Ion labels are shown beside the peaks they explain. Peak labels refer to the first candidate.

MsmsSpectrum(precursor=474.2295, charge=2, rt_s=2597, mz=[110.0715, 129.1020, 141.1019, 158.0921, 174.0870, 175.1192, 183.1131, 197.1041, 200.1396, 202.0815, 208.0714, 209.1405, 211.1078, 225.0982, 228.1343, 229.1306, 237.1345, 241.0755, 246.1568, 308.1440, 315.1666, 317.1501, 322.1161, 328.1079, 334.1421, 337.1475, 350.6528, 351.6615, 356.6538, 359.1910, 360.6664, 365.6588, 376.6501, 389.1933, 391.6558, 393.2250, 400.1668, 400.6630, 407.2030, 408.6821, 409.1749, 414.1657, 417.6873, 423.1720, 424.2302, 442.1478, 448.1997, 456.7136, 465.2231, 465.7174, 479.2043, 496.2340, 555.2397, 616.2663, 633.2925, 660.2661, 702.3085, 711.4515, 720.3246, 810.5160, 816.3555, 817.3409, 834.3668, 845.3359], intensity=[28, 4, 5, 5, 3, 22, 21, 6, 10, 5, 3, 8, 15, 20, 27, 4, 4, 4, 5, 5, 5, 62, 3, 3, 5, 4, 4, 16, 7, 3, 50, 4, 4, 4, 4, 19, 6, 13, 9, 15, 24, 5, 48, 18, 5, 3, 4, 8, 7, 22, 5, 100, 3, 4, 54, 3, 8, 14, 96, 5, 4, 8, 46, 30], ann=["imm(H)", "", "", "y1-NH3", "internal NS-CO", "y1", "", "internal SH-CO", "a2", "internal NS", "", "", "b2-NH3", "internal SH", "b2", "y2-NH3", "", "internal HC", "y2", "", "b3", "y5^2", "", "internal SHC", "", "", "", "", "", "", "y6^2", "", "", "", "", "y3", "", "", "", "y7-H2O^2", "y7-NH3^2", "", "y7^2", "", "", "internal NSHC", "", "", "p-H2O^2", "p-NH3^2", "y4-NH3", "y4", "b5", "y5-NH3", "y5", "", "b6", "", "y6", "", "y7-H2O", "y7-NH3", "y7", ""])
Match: LNSHCFAR
ID confidence: 99%
Modified residues: none
Calculated mass: 946.4443 Da
Mass error: +0.1 ppm
Intensity explained: 76%
Cleavages seen: 7 of 7
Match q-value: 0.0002
Neutral mass: 946.444 Da

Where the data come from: Sample from Homo sapiens. Recorded for this sample: clinical group: acute myeloid leukemia; extract: HLA-bound peptides (immunoprecipitation). Prep note: protease digestion skipped. Method used for fragmentation: HCD.